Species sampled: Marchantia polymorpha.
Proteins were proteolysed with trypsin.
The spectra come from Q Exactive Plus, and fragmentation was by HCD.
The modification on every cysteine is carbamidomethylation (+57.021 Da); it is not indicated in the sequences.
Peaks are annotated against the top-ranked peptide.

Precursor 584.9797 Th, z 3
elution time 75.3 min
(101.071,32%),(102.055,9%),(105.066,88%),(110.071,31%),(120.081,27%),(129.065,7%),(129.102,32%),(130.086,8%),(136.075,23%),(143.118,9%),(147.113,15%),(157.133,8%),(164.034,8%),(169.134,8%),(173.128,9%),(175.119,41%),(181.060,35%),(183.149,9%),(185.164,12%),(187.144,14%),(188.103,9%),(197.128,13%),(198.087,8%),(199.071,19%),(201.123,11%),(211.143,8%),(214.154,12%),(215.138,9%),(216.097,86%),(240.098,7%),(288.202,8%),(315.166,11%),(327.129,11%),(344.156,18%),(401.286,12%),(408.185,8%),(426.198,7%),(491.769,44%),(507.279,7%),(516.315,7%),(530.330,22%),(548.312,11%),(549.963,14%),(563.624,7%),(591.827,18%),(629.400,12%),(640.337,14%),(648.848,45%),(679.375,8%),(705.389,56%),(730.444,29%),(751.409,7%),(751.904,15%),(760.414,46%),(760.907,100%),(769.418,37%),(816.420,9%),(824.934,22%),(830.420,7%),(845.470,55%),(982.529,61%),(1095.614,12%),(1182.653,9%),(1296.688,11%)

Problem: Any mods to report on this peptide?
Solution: No, there is none to report.

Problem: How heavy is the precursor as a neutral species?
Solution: 1751.917 Da = 3 × (m/z − 1.00728).

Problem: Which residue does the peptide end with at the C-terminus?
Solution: Residue: arginine (R).

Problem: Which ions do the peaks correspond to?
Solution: y13-17^2+ = 760.91 | b2 = 216.10 | y8 = 982.53 | y12^2+ = 705.39 | y7 = 845.47 | y13-18^2+ = 760.41 | y11^2+ = 648.85 | y8^2+ = 491.77 | y1 = 175.12 | y13^2+ = 769.42 | immonium Q = 101.07 | immonium H = 110.07 | y6 = 730.44 | y14-17^2+ = 824.93 | y4 = 530.33 | b2-17 = 199.07 | y10^2+ = 591.83 | b3 = 344.16 | y11-17^2+ = 640.34 | y5 = 629.40 | y3 = 401.29 | y9 = 1095.61 | y11 = 1296.69 | y9^2+ = 548.31 | int SL = 201.12 | b3-17 = 327.13 | int LNS = 315.17 | y10 = 1182.65 | int SL-28 = 173.13 | immonium E = 102.06 | a2 = 188.10 | y2 = 288.20 | b2-18 = 198.09

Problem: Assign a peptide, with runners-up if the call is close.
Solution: SQQLNSLHDTVELLR
Probability: 0.99
Not ruled out: none found

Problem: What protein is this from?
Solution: Conserved oligomeric Golgi complex subunit 5 (AXG93_2145s1930, A0A176VZR9), residues 174 to 188.

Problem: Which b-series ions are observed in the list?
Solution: b2 and b3.

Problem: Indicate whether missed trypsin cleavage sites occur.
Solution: No, none.